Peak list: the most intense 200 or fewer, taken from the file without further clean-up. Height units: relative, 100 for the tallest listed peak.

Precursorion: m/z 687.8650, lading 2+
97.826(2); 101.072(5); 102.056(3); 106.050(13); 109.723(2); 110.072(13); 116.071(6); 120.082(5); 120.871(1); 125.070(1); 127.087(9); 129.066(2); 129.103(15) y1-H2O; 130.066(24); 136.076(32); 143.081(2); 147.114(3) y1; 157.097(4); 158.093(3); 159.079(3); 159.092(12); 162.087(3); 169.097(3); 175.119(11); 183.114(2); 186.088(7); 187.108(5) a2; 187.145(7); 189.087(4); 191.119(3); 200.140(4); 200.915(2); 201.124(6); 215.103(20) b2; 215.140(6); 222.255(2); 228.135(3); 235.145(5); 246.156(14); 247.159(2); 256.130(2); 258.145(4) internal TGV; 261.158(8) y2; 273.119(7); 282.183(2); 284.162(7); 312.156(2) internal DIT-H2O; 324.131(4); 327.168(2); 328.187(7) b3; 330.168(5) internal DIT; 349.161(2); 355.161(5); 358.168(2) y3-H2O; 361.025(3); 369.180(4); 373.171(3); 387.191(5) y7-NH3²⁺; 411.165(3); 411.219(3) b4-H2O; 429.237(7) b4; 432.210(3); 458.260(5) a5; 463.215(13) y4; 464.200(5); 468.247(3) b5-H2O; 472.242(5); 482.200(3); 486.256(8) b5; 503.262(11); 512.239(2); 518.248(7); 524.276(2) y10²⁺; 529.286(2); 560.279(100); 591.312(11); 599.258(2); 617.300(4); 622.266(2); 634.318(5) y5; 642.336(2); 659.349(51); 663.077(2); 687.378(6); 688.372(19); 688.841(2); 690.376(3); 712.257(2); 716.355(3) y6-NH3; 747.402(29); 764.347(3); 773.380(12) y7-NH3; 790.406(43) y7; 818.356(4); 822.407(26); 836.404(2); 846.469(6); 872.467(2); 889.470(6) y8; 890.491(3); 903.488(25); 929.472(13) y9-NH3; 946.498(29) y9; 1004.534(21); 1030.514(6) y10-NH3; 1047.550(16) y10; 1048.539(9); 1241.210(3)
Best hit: VDITGVGVK[+43.0058]SDNK [90%]
Formula: C57H99N17O22
Monoisotopic mass: 1373.7151 Da
Error: +0.3 ppm
Intensity explained: 28%
Backbone bonds with an ion: 9 of 12

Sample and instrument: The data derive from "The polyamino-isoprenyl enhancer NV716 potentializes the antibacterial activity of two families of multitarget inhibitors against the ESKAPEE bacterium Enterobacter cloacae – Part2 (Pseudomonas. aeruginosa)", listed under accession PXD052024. This sample is of Pseudomonas aeruginosa BWHPSA046 origin. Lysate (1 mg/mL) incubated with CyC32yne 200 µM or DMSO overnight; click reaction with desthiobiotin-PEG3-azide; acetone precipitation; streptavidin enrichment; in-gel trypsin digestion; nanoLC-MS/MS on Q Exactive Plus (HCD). The sample: strain: PAO1; material: total cell lysate; extract: streptavidin enrichment of desthiobiotin-clicked proteins. Protease: trypsin. Tandem mass spectra were obtained on Q Exactive Plus. Peaks come from MaxQuant's processed lists, in which most multiply charged fragments are given as 1+.